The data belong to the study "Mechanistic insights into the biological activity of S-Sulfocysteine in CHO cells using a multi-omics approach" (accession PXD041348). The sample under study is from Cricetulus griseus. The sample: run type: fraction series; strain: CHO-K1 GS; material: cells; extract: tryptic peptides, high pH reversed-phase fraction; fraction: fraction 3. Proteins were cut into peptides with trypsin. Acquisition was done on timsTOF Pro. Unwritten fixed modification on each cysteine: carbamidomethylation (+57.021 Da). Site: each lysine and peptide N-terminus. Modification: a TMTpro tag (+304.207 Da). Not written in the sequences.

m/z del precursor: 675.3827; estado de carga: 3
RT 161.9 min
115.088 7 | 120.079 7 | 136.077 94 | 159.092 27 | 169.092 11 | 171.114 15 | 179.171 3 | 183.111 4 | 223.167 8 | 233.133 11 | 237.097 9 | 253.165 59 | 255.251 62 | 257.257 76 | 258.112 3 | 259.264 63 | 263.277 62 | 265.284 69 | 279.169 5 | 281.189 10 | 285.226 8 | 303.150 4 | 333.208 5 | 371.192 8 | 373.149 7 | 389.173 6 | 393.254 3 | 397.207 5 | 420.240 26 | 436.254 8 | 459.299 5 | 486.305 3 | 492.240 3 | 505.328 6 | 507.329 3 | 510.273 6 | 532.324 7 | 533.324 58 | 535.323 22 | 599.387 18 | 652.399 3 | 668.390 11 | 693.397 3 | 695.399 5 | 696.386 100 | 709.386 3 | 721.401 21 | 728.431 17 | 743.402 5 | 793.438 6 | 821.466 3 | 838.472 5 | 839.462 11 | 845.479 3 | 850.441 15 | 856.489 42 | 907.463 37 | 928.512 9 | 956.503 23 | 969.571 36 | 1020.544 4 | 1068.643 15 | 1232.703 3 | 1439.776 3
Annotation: 486.305 is y4 | 599.387 is y5 +L | 728.431 is y6 +E | 856.489 is y7 +Q | 969.571 is y8 +I | 1068.643 is y9 +V | 420.240 is b1 +D | 533.324 is b2 +I | 696.386 is b3 +Y | 793.438 is b4 +P | 956.503 is b5 +Y | 838.472 is y7-18 | 839.462 is y7-17 | 505.328 is a2 | 668.390 is a3 | 928.512 is a5 | 371.192 is internal IQE | 136.077 is imm. Y
Match: DIYPYVIQELRPTL (99%)
Chemical formula: C89[13C]7H151N19[15N]2O26
Calculated monoisotopic mass: 2023.1315 Da
Error: -2.6 ppm
Cleavages seen: 10 of 13
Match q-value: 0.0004
Observed mass: 2023.126 Da
Cleavage: one end was not made by the enzyme
Order not fixed by the main ion series: R11-L14